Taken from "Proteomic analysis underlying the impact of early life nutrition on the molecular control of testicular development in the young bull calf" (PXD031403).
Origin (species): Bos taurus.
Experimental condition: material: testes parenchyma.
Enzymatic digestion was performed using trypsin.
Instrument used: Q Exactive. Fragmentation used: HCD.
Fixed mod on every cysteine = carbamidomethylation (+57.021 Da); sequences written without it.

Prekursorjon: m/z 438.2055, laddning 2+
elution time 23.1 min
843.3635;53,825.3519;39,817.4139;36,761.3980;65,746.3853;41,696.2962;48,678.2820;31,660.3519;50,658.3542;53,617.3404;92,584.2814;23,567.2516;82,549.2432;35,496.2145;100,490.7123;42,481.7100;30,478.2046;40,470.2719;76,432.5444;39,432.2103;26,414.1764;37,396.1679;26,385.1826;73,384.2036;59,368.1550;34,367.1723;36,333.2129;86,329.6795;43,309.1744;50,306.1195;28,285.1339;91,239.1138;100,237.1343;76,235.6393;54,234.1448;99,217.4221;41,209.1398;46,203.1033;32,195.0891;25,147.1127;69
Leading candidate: CGPESLGR (about even)
Matched peaks:
658.3542 → y6
329.6795 → y6^2
Probably mixed in: HTEQAEFHVSK (3+, m/z 438.21): y1 147.1127, y2 234.1448, b2 239.1138, y3 333.2129, b3 368.1550, y4 470.2719, b4 496.2145, b5 567.2516, y5 617.3404, b6 696.2962, y6 746.3853, b7 843.3635